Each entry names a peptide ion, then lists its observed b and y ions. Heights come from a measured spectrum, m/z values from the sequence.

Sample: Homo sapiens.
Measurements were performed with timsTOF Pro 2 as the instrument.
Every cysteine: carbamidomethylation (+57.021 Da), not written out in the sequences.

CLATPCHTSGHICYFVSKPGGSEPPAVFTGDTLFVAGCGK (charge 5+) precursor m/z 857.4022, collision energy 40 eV
- 296.150,610 <y6^2+>
- 345.159,300 <b3>
- 364.165,373 <y3>
- 421.186,747 <y4>
- 446.207,410 <b4>
- 492.223,573 <y5>
- 591.292,857 <y6>
- 611.758,468 <b11^2+>
- 686.832,999 <y13^2+>
- 738.360,463 <y7>
- 820.411,305 <y16^2+>
- 829.847,552 <b14^2+>
- 851.444,689 <y8>
- 903.381,531 <b15^2+>
- 952.492,216 <y9>
- 1060.479,510 <b18^2+>
- 1067.519,363 <y10>
- 1082.523,53 <y22^2+>
- 1124.541,284 <y11>
- 1137.516,347 <b20^2+>
- 1225.588,489 <y12>
- 1274.064,342 <b23^2+>
- 1372.657,121 <y13>
- 1456.170,373 <b27^2+>
- 1529.704,500 <b28^2+>

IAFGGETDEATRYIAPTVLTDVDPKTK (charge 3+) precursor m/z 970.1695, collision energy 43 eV
- 446.240,698 <b5>
- 473.308,617 <y4>
- 575.282,419 <b6>
- 588.335,500 <y5>
- 657.369,999 <y12^2+>
- 687.404,749 <y6>
- 692.888,903 <y13^2+>
- 706.328,859 <b13^2+>
- 749.430,889 <y14^2+>
- 762.870,962 <b14^2+>
- 798.389,992 <b15^2+>
- 802.430,661 <y7>
- 897.439,808 <b17^2+>
- 903.478,595 <y8>
- 920.400,147 <b9>
- 946.973,999 <b18^2+>
- 959.536,838 <y17^2+>
- 995.054,536 <y18^2+>
- 1003.515,323 <b19^2+>
- 1016.562,771 <y9>
- 1054.039,816 <b20^2+>
- 1059.576,448 <y19^2+>
- 1111.552,970 <b21^2+>
- 1115.631,162 <y10>
- 1117.089,448 <y20^2+>
- 1161.087,470 <b22^2+>
- 1167.613,507 <y21^2+>
- 1289.156,580 <y24^2+>
- 1313.731,529 <y12>
- 1362.690,830 <y25^2+>
- 1384.768,235 <y13>
- 1398.208,735 <y26^2+>
- 1411.649,294 <b13>
- 1524.733,389 <b14>
- 1595.770,323 <b15>

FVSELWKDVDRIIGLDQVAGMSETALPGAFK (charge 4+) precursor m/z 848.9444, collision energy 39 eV
- 247.144,135 <b2>
- 365.218,263 <y3>
- 422.240,263 <y4>
- 463.219,154 <b4>
- 519.293,999 <y5>
- 552.790,346 <b9^2+>
- 576.303,170 <b5>
- 632.377,432 <y6>
- 640.321,333 <y13^2+>
- 703.414,227 <y7>
- 744.896,355 <b12^2+>
- 804.461,295 <y8>
- 886.491,352 <b15^2+>
- 890.477,195 <b7>
- 933.504,77 <y9>
- 944.004,295 <b16^2+>
- 1008.033,535 <b17^2+>
- 1009.535,343 <y20^2+>
- 1020.536,256 <y10>
- 1057.568,317 <b18^2+>
- 1093.086,86 <b19^2+>
- 1104.572,189 <b9>
- 1121.597,586 <b20^2+>
- 1151.577,320 <y11>
- 1187.117,272 <b21^2+>
- 1208.598,135 <y12>
- 1230.633,451 <b22^2+>
- 1279.635,170 <y13>
- 1295.155,227 <b23^2+>
- 1437.739,323 <b26^2+>

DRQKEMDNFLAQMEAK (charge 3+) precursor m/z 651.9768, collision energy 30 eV
- 347.193,486 <y3>
- 394.690,791 <b6^2+>
- 452.203,708 <b7^2+>
- 469.244,270 <y8^2+>
- 478.233,638 <y4>
- 509.225,999 <b8^2+>
- 528.289,791 <b4>
- 582.759,825 <b9^2+>
- 583.779,770 <y10^2+>
- 606.292,694 <y5>
- 639.301,700 <b10^2+>
- 649.299,763 <y11^2+>
- 657.331,618 <b5>
- 674.819,631 <b11^2+>
- 677.329,978 <y6>
- 790.413,160 <y7>
- 868.890,333 <b14^2+>
- 903.399,465 <b7>
- 904.409,562 <b15^2+>
- 919.948,250 <y15^2+>
- 937.481,416 <y8>
- 1017.442,347 <b8>
- 1166.551,402 <y10>
- 1277.594,250 <b10>
- 1297.592,416 <y11>

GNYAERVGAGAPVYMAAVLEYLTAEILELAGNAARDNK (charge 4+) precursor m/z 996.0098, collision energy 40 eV
- 406.172,369 <b4>
- 523.754,763 <b11^2+>
- 572.281,775 <b12^2+>
- 621.815,739 <b13^2+>
- 703.347,696 <b14^2+>
- 768.867,726 <b15^2+>
- 790.384,557 <b7>
- 804.385,999 <b16^2+>
- 839.904,599 <b17^2+>
- 843.444,763 <y16^2+>
- 889.438,563 <b18^2+>
- 899.987,587 <y17^2+>
- 918.443,412 <b9>
- 945.980,345 <b19^2+>
- 975.464,400 <b10>
- 981.518,164 <y18^2+>
- 1010.501,551 <b20^2+>
- 1046.039,448 <y19^2+>
- 1046.501,430 <b11>
- 1092.033,454 <b21^2+>
- 1102.582,690 <y20^2+>
- 1152.116,563 <y21^2+>
- 1187.634,357 <y22^2+>
- 1223.153,67 <y23^2+>
- 1242.623,297 <b13>
- 1288.673,636 <y24^2+>
- 1405.686,309 <b14>
- 1468.265,478 <y27^2+>
- 1678.801,309 <b17>

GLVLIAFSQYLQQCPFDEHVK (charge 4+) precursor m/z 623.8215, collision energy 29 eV
- 246.181,187 <y2>
- 256.645,219 <y4^2+>
- 270.181,478 <b3>
- 383.240,97 <y3>
- 383.265,249 <b4>
- 436.219,250 <y7^2+>
- 496.349,226 <b5>
- 512.283,163 <y4>
- 516.234,134 <y8^2+>
- 567.386,367 <b6>
- 580.264,141 <y9^2+>
- 627.310,296 <y5>
- 644.293,281 <y10^2+>
- 700.835,239 <y11^2+>
- 714.455,337 <b7>
- 774.378,67 <y6>
- 782.367,429 <y12^2+>
- 801.487,27 <b8>
- 846.396,35 <y13^2+>
- 871.431,999 <y7>
- 889.912,150 <y14^2+>
- 929.545,163 <b9>
- 963.446,261 <y15^2+>
- 998.965,450 <y16^2+>
- 1031.462,210 <y8>
- 1055.507,141 <y17^2+>
- 1092.609,72 <b10>
- 1112.049,181 <y18^2+>
- 1159.520,76 <y9>
- 1287.579,143 <y10>
- 1400.663,107 <y11>
- 1563.726,39 <y12>

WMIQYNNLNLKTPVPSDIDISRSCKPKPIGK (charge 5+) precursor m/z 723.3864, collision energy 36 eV
- 318.127,235 <b2>
- 414.271,357 <y4>
- 431.211,357 <b3>
- 559.270,715 <b4>
- 585.842,621 <y10^2+>
- 629.358,370 <y11^2+>
- 685.900,418 <y12^2+>
- 743.414,231 <y13^2+>
- 760.390,386 <b12^2+>
- 767.514,256 <y7>
- 799.956,366 <y14^2+>
- 836.376,154 <b6>
- 857.469,422 <y15^2+>
- 858.451,81 <b14^2+>
- 900.985,386 <y16^2+>
- 949.512,999 <y17^2+>
- 950.419,191 <b7>
- 950.493,463 <b16^2+>
- 999.046,451 <y18^2+>
- 1047.572,227 <y19^2+>
- 1063.503,284 <b8>
- 1098.096,414 <y20^2+>
- 1162.144,296 <y21^2+>
- 1257.710,244 <y11>
- 1290.630,41 <b10>

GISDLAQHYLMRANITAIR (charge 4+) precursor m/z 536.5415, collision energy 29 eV
- 258.145,608 <b3>
- 460.288,310 <y4>
- 523.300,660 <y9^2+>
- 573.372,339 <y5>
- 579.842,882 <y10^2+>
- 661.374,596 <y11^2+>
- 685.352,666 <b7>
- 729.904,999 <y12^2+>
- 793.933,619 <y13^2+>
- 829.451,742 <y14^2+>
- 885.993,356 <y15^2+>

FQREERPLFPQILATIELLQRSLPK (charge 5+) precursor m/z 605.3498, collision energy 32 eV
- 244.166,351 <y2>
- 357.250,334 <y3>
- 477.808,999 <y8^2+>
- 528.783,347 <b8^2+>
- 542.330,469 <y9^2+>
- 598.872,359 <y10^2+>
- 600.383,432 <y5>
- 602.317,824 <b9^2+>
- 649.396,363 <y11^2+>
- 684.914,469 <y12^2+>
- 714.873,542 <b11^2+>
- 728.441,228 <y6>
- 741.456,379 <y13^2+>
- 771.415,371 <b12^2+>
- 827.957,534 <b13^2+>
- 863.475,367 <b14^2+>
- 913.999,465 <b15^2+>
- 943.474,428 <b7>
- 954.609,41 <y8>
- 1083.652,347 <y9>
- 1196.736,224 <y10>

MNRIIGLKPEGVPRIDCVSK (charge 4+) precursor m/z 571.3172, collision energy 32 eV
- 234.145,139 <y2>
- 246.091,46 <b2>
- 258.142,174 <b4^2+>
- 333.213,143 <y3>
- 343.194,225 <b6^2+>
- 399.736,162 <b7^2+>
- 402.192,147 <b3>
- 487.758,78 <y8^2+>
- 493.244,107 <y4>
- 512.310,52 <b9^2+>
- 515.276,84 <b4>
- 565.803,160 <y10^2+>
- 605.342,151 <b11^2+>
- 608.271,96 <y5>
- 628.360,205 <b5>
- 630.324,214 <y11^2+>
- 654.876,217 <b12^2+>
- 678.851,999 <y12^2+>
- 685.381,229 <b6>
- 703.403,139 <b13^2+>
- 721.355,96 <y6>
- 742.898,142 <y13^2+>
- 781.453,149 <b14^2+>
- 798.465,270 <b7>
- 799.440,31 <y14^2+>
- 827.951,28 <y15^2+>
- 884.493,13 <y16^2+>
- 895.509,86 <b16^2+>
- 926.560,304 <b8>
- 974.509,74 <y8>
- 975.524,128 <b17^2+>
- 1130.599,78 <y10>
- 1259.641,47 <y11>
- 1356.694,91 <y12>

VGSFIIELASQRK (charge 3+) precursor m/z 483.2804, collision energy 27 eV
- 472.780,999 <y8^2+>
- 518.305,684 <y4>
- 589.342,647 <y5>
- 674.883,684 <y12^2+>
- 702.426,691 <y6>
- 831.468,549 <y7>
- 944.552,240 <y8>

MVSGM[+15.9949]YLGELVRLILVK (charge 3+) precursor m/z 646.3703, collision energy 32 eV
- 318.148,430 <b3>
- 570.379,211 <y10^2+>
- 585.433,232 <y5>
- 708.453,388 <y12^2+>
- 798.352,38 <b7>
- 810.481,194 <y14^2+>
- 853.997,999 <y15^2+>

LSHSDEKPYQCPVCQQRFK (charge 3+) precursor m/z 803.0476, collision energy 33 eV
- 669.284,394 <b6>
- 673.296,787 <b11^2+>
- 675.824,685 <y10^2+>
- 797.379,999 <b7>
- 805.882,408 <y12^2+>
- 866.430,496 <y6>
- 869.929,525 <y13^2+>
- 1035.480,583 <y16^2+>
- 1062.551,613 <y8>
- 1104.010,620 <y17^2+>
- 1222.582,284 <y9>